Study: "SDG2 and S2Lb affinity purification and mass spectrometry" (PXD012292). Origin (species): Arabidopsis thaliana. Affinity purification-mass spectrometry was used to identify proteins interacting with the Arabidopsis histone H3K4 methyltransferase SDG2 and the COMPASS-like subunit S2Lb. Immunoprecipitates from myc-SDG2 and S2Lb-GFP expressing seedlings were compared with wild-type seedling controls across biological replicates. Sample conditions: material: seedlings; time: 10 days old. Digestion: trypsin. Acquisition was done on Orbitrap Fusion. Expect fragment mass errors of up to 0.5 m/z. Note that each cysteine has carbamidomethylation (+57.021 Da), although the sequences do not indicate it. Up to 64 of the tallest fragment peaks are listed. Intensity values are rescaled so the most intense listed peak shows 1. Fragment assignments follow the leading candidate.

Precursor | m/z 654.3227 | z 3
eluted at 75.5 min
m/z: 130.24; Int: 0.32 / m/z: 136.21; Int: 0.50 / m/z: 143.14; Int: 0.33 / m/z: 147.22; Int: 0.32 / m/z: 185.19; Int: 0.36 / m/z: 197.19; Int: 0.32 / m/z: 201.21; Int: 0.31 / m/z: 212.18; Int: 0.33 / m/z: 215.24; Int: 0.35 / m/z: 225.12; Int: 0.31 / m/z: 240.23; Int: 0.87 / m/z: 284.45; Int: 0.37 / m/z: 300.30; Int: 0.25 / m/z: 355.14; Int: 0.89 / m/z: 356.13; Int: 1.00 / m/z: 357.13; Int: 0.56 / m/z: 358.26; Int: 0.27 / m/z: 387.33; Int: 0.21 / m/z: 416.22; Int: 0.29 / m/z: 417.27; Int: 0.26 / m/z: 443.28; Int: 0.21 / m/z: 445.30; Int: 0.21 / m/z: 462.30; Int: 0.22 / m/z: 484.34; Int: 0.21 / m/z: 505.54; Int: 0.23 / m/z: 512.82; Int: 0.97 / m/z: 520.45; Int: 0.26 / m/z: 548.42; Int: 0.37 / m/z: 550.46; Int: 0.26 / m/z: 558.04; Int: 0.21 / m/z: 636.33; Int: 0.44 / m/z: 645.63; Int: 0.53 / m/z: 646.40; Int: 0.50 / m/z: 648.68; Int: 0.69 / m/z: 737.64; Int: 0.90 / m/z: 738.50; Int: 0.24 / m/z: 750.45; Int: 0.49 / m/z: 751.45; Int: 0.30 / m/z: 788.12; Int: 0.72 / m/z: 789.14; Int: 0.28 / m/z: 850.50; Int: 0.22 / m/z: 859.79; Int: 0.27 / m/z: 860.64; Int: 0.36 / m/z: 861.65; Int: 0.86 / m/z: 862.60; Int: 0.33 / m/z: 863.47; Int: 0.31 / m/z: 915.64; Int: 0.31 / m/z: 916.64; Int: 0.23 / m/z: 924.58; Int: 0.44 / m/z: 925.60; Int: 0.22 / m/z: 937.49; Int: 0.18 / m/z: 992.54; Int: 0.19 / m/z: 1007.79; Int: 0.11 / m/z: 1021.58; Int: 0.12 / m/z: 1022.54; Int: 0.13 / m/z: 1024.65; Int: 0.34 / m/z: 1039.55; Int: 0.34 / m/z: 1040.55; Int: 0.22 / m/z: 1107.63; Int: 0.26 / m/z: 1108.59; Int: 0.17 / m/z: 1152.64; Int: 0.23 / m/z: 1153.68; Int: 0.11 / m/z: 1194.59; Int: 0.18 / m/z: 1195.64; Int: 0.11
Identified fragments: y1 +K = 147.22, y7 = 924.58, y8 +D = 1039.55, y8^2 = 520.45, y9 +I = 1152.64, y12^2 +TGY = 737.64, y13^2 +T = 788.12, y14^2 +F = 861.65, b2 +[+26.0157]-VN = 240.23, b3 +F = 387.33, y8-H2O = 1021.58, y8-NH3 = 1022.54, a2 = 212.18, y5 or b6 = 646.40, precursor-H2O^3 = 648.68, immonium Y = 136.21, y7 isotope = 925.60, y8 isotope = 1040.55, y9 isotope = 1153.68
Proposed sequence: [+26.0157]-VNFTTGYIDYDKLEEK
Conf.: 85%
Mods: an acetaldehyde adduct on the N-terminus; Intensity explained: 35%; Cleavages seen: 7 of 15; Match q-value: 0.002; Residues whose order the peaks leave open: V1-N2, T5-Y7, Y10-E15